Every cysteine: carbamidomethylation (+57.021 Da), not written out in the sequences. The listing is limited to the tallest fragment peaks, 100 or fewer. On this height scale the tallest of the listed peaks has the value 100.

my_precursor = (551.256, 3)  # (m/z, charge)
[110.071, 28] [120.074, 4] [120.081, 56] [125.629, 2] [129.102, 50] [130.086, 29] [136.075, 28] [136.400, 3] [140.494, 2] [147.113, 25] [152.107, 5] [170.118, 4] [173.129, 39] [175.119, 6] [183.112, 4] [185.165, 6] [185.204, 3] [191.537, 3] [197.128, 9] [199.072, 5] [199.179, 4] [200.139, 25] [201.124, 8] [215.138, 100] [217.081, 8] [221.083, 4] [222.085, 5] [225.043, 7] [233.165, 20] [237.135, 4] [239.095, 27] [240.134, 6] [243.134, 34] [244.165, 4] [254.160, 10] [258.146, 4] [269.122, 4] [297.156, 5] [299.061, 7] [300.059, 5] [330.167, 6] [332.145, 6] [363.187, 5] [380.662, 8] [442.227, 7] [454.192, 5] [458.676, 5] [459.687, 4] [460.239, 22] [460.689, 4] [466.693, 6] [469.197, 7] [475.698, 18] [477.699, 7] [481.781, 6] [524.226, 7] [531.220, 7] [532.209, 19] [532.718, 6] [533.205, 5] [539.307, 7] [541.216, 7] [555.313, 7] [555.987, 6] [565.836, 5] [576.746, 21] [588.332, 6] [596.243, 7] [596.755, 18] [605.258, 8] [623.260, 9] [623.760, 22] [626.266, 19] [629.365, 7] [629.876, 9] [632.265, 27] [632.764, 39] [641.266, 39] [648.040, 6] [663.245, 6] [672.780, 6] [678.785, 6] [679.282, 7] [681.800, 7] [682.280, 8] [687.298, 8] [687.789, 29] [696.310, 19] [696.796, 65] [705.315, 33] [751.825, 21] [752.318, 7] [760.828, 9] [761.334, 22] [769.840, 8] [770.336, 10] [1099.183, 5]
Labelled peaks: 147.11 -> y1; 363.19 -> y3; 460.24 -> y4; 588.33 -> y5; 605.26 -> y10++; 705.32 -> y12++; 769.84 -> y13++; 243.13 -> b2; 330.17 -> b3; 129.10 -> y1-H2O; 130.09 -> y1-NH3; 258.15 -> y2-H2O; 442.23 -> y4-H2O; 696.31 -> y12-H2O++; 696.80 -> y12-NH3++; 760.83 -> y13-H2O++; 215.14 -> a2; 120.08 -> imm F; 136.08 -> imm Y; 770.34 -> y13++ isotope
Hits:
  LESIYGSFEKPSEK, carrying a calcium ion in place of two protons (+37.947 Da) at an undetermined site [90%]
Precursor neutral mass: 1650.746 Da

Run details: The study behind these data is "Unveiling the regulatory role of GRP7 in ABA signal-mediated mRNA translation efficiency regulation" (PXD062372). Organism(s): Arabidopsis thaliana. Recorded for this sample: material: seedlings, 3 days old; strain: Col-0; genotype: pACTIN2::FLAG-eL18y transgenic; extract: anti-FLAG immunoprecipitate; method: in-gel digest, nanoLC-MS/MS Q Exactive. Digestion enzyme: trypsin. Fragmentation was done with HCD.